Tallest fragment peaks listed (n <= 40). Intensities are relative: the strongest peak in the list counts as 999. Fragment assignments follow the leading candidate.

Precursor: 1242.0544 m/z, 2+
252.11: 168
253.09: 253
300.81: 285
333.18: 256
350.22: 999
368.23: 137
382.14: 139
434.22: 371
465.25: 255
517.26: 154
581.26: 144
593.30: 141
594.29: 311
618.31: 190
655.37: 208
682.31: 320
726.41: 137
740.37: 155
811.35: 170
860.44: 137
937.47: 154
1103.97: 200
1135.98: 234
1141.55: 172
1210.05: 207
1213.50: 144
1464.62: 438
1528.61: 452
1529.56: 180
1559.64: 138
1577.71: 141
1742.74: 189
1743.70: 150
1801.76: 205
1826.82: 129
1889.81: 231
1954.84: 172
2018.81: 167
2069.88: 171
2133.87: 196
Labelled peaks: 253.09: int HN(+0.98) | 333.18: y3 | 350.22: b3 | 382.14: int HN(+0.98)E | 434.22: y4 | 465.25: b4 | 517.26: y5-CH4SO | 581.26: y5 | 594.29: b5 | 618.31: y6-CH4SO | 682.31: y6 | 811.35: y7 | 860.44: y8-CH4SO | 937.47: b8-H2O | 1103.97: y19-CH4SO 2+ | 1135.98: y19 2+ | 1141.55: b10 | 1210.05: parent-CH4SO 2+ | 1213.50: y10 | 1464.62: y13-CH4SO | 1528.61: y13 | 1559.64: b13 | 1742.74: y15 | 1801.76: b15 | 1889.81: y16 | 1954.84: y17-CH4SO | 2069.88: y18-CH4SO | 2133.87: y18
Best match: VIHN(+0.98)EFTLGEEC(+57.02)ELETM(+15.99)TGEK
Certainty: 98%
Modified residues: deamidation on N4, carbamidomethylation on C12 and oxidation on M17; Molecular formula: C104H163N25O41S2; Calculated monoisotopic mass: 2482.0880 Da; Bond coverage: 14 of 20; Protein's organism: Rattus norvegicus; Order not shown by the fragments: V1-I2, T7-L8, G9-E10, C12-E13, G19-K21

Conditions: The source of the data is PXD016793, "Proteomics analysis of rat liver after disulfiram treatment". The sample analysed here came from Rattus norvegicus. Protease: trypsin. The spectra come from Q Exactive, and fragmentation was by HCD.